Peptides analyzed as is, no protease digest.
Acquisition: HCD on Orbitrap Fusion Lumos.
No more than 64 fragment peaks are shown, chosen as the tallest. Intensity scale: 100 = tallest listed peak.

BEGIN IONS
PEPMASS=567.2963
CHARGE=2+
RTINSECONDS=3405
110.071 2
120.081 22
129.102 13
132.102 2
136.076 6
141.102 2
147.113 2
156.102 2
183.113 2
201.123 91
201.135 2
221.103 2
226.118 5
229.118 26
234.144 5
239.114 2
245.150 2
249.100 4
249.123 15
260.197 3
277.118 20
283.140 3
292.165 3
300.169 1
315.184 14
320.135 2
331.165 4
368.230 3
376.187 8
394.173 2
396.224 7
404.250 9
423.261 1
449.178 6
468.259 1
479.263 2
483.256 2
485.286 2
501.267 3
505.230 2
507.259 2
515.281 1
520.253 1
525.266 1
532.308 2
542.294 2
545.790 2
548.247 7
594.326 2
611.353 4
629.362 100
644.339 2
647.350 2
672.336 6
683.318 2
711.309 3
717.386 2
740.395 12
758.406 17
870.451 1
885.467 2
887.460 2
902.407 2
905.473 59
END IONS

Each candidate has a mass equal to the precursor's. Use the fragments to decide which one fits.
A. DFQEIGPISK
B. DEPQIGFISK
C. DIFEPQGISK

Candidate C, DIFEPQGISK. Ion matches (b and y): 2 for A, 2 for B and 11 for C.

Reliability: 99%
Peak identities: 120.08 immonium F; 129.10 y1-H2O; 147.11 y1; 201.12 a2; 226.12 int PQ; 229.12 b2; 234.14 y2; 249.12 int FE-CO; 277.12 int FE; 283.14 int PQG; 315.18 y6 2+; 376.19 b3; 396.22 int PQGI; 404.25 y4; 483.26 int PQGIS; 501.27 y9-NH3 2+; 505.23 b4; 515.28 y5-NH3; 532.31 y5; 611.35 y6-H2O; 629.36 y6; 740.40 y7-H2O; 758.41 y7; 887.46 y8-H2O; 905.47 y8